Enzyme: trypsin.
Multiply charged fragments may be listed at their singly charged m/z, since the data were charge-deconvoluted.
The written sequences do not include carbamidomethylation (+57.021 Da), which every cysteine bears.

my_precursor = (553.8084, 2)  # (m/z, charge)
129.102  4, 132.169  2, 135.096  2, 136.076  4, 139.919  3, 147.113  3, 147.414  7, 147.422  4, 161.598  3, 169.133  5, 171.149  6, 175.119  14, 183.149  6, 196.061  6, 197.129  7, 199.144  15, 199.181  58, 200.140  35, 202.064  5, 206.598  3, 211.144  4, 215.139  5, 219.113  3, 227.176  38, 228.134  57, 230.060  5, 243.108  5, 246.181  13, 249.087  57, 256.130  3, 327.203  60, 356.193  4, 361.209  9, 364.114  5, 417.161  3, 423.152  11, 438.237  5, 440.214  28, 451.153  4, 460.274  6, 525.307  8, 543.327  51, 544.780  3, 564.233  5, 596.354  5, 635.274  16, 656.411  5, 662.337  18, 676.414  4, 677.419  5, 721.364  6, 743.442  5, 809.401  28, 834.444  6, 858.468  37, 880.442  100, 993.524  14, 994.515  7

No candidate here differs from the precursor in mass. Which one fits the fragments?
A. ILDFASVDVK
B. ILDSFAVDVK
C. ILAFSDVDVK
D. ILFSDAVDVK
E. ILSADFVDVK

C
Counting the matched b and y ions gives 7 for A, 7 for B, 9 for C, 7 for D and 7 for E.

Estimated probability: 0.99
Fragment assignments:
* 880.442 = y8
* 199.181 = a2
* 227.176 = b2
* 809.401 = y7
* 662.337 = y6
* 993.524 = y9
* 246.181 = y2
* 361.209 = y3
* 460.274 = y4
* 129.102 = y1-H2O
* 417.161 = internal-SDVD
* 147.113 = y1